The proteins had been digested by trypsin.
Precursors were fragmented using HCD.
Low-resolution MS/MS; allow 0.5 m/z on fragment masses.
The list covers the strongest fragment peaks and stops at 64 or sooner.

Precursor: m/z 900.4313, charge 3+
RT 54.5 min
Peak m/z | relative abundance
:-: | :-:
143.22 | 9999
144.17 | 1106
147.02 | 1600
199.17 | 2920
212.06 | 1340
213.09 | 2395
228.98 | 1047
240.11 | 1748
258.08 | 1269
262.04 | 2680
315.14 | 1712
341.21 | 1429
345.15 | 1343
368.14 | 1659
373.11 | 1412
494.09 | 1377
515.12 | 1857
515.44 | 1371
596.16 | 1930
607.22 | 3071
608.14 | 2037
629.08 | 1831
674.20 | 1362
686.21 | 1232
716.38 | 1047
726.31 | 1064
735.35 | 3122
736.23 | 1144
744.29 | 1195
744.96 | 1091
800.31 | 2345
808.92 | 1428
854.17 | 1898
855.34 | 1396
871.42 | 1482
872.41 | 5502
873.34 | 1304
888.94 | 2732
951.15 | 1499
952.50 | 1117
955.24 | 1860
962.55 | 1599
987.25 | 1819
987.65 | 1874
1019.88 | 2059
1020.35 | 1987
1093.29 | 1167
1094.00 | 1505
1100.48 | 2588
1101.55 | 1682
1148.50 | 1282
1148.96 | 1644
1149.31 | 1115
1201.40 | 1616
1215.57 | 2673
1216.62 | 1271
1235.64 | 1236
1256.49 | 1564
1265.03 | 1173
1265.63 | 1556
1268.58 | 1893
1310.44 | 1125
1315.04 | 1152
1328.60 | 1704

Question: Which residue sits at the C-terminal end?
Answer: Lysine, written K.

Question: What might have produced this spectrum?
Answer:
1. (cam)-LSQEFHSLEDKLDLDHKSEEDK | 85%
2. anything else | 15%

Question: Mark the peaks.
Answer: 143.22 a_1, 872.41 y_7, 735.35 y_6, 607.22 y_5, 262.04 y_2, 1215.57 y_10 or a_10, 1100.48 y_9, 800.31 b_13^2+, 515.12 b_4, 240.11 b_2-H2O, 1328.60 y_11, 1101.55 y_9 M+1, 368.14 b_3-H2O or y_6^2+, 147.02 y_1, 951.15 y_16^2+, 373.11 y_3-H2O, 873.34 y_7 M+1, 258.08 b_2, 686.21 b_11^2+, 1265.03 y_21^2+, 1093.29 y_18^2+, 736.23 y_6 M+1